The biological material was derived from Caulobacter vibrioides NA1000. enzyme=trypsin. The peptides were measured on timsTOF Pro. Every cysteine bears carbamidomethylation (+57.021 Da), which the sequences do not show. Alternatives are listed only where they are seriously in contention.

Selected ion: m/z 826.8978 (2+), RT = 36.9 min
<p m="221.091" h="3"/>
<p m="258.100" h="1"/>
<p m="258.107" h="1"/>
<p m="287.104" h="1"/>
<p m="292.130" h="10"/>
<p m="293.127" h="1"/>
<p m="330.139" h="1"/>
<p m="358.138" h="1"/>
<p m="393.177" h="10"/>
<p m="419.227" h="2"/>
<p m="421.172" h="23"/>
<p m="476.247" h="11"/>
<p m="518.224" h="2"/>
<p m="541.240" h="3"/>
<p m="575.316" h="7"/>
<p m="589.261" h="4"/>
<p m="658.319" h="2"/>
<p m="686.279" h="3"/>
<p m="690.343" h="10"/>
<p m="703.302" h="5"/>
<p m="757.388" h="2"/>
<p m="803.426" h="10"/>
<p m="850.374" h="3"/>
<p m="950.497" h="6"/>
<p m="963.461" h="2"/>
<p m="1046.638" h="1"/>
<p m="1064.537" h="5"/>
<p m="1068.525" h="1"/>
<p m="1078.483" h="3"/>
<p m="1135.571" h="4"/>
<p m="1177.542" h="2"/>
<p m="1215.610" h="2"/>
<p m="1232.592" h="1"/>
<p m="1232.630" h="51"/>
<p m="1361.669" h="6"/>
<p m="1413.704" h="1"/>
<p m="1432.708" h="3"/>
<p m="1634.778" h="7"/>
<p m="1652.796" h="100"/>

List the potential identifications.
YGAEPANFLDVGGGASK (0.99)

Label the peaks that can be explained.
221.09 -> b2, 258.11 -> internal-GAE, 292.13 -> b3, 393.18 -> a4, 419.23 -> y5, 421.17 -> b4, 476.25 -> y6, 518.22 -> b5, 575.32 -> y7, 589.26 -> b6, 658.32 -> internal-PANFLD, 686.28 -> b7-NH3, 690.34 -> y8, 703.30 -> b7, 803.43 -> y9, 850.37 -> b8, 950.50 -> y10, 963.46 -> b9, 1064.54 -> y11, 1078.48 -> b10, 1135.57 -> y12, 1177.54 -> b11, 1215.61 -> y13-NH3, 1232.63 -> y13, 1361.67 -> y14, 1432.71 -> y15, 1652.80 -> precursor

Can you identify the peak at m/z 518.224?
The peak at m/z 518.224 comes from b5, that is, the first 5 residues (YGAEP), charge 1+.

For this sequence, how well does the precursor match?
That is an error of -1.9 ppm, since the calculated m/z is 826.8994.